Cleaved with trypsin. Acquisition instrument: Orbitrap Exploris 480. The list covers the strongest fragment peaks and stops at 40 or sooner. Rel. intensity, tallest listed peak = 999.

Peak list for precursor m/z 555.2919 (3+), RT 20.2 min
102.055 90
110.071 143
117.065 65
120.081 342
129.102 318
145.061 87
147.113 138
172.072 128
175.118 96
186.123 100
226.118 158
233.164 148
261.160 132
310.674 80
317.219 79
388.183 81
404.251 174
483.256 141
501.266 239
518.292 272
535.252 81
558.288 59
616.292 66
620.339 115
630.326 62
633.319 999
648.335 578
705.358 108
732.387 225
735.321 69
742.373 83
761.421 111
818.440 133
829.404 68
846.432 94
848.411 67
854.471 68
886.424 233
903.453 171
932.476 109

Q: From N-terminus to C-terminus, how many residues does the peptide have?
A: Residue count: 16.

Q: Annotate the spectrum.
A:
mz,ion
117.065,a2
120.081,immonium F
129.102,y1-H2O
145.061,b2
147.113,y1
172.072,int. GN
233.164,int. IF-CO
261.160,int. IF
317.219,y3
388.183,b4
404.251,y4
483.256,b5-H2O
501.266,b5
518.292,y5
616.292,y6-NH3
620.339,a6
630.326,b6-H2O
633.319,y6
648.335,b6
732.387,y7
761.421,b7
818.440,b8
829.404,y8-NH3
846.432,y8
886.424,y9-NH3
903.453,y9
932.476,b9

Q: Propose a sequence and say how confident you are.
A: SGDKIFIGNVN[Deamidated]NSGLK
Certainty: fairly confident, 90%
Not ruled out: SGDKIFIGNVNN[Deamidated]SGLK, doubtful, 10%

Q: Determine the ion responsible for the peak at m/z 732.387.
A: m/z 732.387 is labelled y7, which refers to the last 7 residues (VNNSGLK), charge 1+.

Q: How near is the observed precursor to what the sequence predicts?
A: Using the theoretical m/z of 555.2932, one obtains an error of -2.3 ppm.

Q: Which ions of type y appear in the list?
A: y1, y3, y4, y5, y6, y7, y8 and y9.